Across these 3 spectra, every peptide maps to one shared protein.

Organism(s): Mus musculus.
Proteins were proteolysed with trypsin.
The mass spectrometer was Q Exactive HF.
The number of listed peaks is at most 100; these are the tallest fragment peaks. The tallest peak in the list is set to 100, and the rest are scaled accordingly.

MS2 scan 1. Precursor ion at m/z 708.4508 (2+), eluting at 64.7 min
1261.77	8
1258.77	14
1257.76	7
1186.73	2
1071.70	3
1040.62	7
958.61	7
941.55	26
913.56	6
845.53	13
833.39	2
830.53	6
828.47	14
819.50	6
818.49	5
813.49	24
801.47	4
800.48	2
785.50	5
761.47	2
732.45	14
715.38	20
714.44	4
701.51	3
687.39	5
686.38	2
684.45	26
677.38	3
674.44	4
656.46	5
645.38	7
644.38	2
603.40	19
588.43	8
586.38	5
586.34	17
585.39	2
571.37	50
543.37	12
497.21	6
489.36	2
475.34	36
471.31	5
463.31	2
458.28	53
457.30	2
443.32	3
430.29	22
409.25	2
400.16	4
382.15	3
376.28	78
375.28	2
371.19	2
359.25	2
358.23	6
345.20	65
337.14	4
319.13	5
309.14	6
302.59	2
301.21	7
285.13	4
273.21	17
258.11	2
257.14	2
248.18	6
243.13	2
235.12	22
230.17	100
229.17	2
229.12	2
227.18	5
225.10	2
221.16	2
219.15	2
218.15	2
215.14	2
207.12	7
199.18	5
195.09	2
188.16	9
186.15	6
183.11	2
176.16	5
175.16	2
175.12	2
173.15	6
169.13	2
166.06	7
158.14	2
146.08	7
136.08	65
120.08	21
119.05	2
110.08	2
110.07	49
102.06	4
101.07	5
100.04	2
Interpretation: [TMT6plex]-DLLLEQVK[TMT6plex]
Est. probability: 0.99
Peak assignments: 376.28 [y1]; 475.34 [y2]; 603.40 [y3]; 732.45 [y4]; 845.53 [y5]; 958.61 [y6]; 1071.70 [y7]; 345.20 [b1]; 458.28 [b2]; 571.37 [b3]; 684.45 [b4]; 813.49 [b5]; 941.55 [b6]; 1040.62 [b7]; 359.25 [y1-NH3]; 585.39 [y3-H2O]; 586.38 [y3-NH3]; 714.44 [y4-H2O]; 430.29 [a2]; 543.37 [a3]; 656.46 [a4]; 785.50 [a5]; 913.56 [a6]; 199.18 [int. LL-CO]; 215.14 [int. LE-CO]; 227.18 [int. LL]; 243.13 [int. LE]; 258.11 [int. EQ]; 371.19 [int. LEQ]; 101.07 [imm Q]; 102.06 [imm E]; 230.17 [intact tag]

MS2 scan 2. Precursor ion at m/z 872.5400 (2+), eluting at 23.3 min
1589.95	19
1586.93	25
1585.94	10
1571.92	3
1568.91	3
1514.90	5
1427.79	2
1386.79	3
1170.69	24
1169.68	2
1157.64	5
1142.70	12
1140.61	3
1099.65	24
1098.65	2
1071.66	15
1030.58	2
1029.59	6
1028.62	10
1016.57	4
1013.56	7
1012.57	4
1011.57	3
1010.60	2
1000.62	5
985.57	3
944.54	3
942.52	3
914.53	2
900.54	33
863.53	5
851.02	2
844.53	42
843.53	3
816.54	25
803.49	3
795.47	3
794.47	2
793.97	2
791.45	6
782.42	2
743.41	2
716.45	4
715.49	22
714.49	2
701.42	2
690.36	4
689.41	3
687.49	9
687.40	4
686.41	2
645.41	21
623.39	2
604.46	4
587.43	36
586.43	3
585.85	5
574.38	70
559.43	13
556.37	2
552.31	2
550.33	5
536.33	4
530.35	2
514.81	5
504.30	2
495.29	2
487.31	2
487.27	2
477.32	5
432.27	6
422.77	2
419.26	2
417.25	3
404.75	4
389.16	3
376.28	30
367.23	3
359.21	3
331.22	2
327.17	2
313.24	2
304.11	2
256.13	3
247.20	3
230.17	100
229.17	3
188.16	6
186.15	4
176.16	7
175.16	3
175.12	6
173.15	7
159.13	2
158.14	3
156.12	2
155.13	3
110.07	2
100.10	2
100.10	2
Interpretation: [TMT6plex]-K[TMT6plex]QEPSAAPTK[TMT6plex]
Est. probability: 0.99
Peak assignments: 376.28 [y1]; 477.32 [y2]; 574.38 [y3]; 645.41 [y4]; 716.45 [y5]; 803.49 [y6]; 900.54 [y7]; 1157.64 [y9]; 587.43 [b1]; 715.49 [b2]; 844.53 [b3]; 1028.62 [b5]; 514.81 [b5^2]; 1099.65 [b6]; 550.33 [b6^2]; 1170.69 [b7]; 585.85 [b7^2]; 556.37 [y3-H2O]; 1140.61 [y9-NH3]; 1010.60 [b5-H2O]; 559.43 [a1]; 687.49 [a2]; 816.54 [a3]; 1000.62 [a5]; 1071.66 [a6]; 1142.70 [a7]; 863.53 [prec-H2O^2]; 256.13 [int. PSA]; 327.17 [int. PSAA]; 230.17 [intact tag]

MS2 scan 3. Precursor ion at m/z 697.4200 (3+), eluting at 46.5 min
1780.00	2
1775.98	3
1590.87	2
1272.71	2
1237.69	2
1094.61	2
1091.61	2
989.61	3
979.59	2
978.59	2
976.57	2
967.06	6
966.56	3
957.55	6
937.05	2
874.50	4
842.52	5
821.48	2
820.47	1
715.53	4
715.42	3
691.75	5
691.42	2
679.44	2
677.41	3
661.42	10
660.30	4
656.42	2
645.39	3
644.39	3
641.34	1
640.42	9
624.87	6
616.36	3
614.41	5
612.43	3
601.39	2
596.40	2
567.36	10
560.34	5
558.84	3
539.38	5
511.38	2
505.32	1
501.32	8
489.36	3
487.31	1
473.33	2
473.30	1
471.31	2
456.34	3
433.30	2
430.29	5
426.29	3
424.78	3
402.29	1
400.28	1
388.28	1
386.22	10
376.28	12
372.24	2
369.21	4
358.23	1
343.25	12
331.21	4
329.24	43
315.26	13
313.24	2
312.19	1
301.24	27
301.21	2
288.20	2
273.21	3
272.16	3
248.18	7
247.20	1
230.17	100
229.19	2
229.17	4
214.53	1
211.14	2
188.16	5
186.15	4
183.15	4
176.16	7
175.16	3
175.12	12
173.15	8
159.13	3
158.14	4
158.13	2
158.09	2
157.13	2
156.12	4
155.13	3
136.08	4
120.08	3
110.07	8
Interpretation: [TMT6plex]-ISALLDDK[TMT6plex]DK[TMT6plex]ER
Est. probability: 0.99
Peak assignments: 175.12 [y1]; 661.42 [y3]; 331.21 [y3^2]; 567.36 [y5^2]; 624.87 [y6^2]; 874.50 [y11^2]; 343.25 [b1]; 430.29 [b2]; 501.32 [b3]; 614.41 [b4]; 842.52 [b6]; 957.55 [b7]; 715.42 [b9^2]; 158.09 [y1-NH3]; 644.39 [y3-NH3]; 558.84 [y5-NH3^2]; 616.36 [y6-NH3^2]; 596.40 [b4-H2O]; 315.26 [a1]; 402.29 [a2]; 473.33 [a3]; 691.42 [prec-H2O^3]; 691.75 [prec-NH3^3]; 272.16 [int. SAL]; 230.17 [intact tag]

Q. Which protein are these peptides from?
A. Protein phosphatase 1 regulatory subunit 12B (Ppp1r12b, Q8BG95).

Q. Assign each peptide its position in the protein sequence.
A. DLLLEQVK (171-178), ISALLDDKDKER (476-487), KQEPSAAPTK (689-698).

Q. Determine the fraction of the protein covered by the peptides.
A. 30 of the 976 residues, or 3%.